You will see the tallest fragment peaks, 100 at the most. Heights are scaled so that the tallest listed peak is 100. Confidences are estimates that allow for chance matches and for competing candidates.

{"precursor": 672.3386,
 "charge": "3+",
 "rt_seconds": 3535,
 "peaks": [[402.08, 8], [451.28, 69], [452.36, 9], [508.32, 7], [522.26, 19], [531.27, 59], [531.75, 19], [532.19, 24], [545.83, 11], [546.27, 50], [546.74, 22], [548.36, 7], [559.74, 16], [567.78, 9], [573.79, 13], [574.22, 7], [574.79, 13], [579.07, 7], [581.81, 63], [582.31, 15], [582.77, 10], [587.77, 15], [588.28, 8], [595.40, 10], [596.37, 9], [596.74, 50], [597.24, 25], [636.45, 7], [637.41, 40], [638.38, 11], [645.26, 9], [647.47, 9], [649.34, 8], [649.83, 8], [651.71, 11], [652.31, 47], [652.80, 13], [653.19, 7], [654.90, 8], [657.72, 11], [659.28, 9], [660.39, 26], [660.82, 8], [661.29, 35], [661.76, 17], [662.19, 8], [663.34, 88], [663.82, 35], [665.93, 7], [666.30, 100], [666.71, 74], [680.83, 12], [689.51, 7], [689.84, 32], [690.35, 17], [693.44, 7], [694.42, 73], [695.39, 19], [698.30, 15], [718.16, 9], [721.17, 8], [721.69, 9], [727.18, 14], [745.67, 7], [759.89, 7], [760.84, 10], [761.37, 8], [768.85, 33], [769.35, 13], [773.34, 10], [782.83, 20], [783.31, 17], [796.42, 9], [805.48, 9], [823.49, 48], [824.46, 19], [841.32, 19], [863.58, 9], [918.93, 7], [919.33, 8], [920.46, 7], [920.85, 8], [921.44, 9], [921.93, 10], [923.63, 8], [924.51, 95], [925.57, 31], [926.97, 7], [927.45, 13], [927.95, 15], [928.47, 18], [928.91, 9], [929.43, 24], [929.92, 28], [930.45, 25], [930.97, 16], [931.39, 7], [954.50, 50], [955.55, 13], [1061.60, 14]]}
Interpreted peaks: 451.28 [y1 +K(+304.21)], 637.41 [y2 +W], 694.42 [y3 +G], 823.49 [y4 +E], 924.51 [y5 +T], 1061.60 [y6 +H], 531.27 [y6^2], 841.32 [b4], 954.50 [b5 +I], 546.27 [b6^2 +H], 596.74 [b7^2 +T], 661.29 [b8^2 +E], 689.84 [b9^2 +G], 782.83 [b10^2 +W], 805.48 [y4-H2O], 663.34 [b3-H2O], 587.77 [y7^2 or b7-H2O^2], 666.30 [precursor-H2O^3], 452.36 [y1 M+1], 638.38 [y2 M+1], 695.39 [y3 M+1], 824.46 [y4 M+1], 925.57 [y5 M+1], 955.55 [b5 M+1]
Proposed peptide: (+304.21)-C(+57.02)N(+0.98)TC(+57.02)IHTEGWK(+304.21)
Chance of being right: 95%
Modified residues: a TMTpro tag on the N-terminus, carbamidomethylation on C1, deamidation on N2, carbamidomethylation on C4 and a TMTpro tag on K11
Calculated mass: 2013.9898 Da
Precursor mass error: +2.1 ppm
Share of listed intensity explained: 47%
From protein: Prostate and testis expressed 4 (PATE4, G7NCX6)
Position in protein: 25-35
Neutral mass: 2013.994 Da
Order taken from the database: C1-C4

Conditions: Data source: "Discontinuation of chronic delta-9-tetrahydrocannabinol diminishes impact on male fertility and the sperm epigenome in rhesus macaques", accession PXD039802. The analysed material came from Macaca mulatta. Sample details: run type: fraction series; material: seminal fluid; mixed conditions: pre-THC, moderate THC, heavy THC and post-discontinuation samples plus pooled reference. Digestion of the proteins employed trypsin. The spectra were recorded on Orbitrap Fusion. Fragment m/z values are accurate only to about 0.5.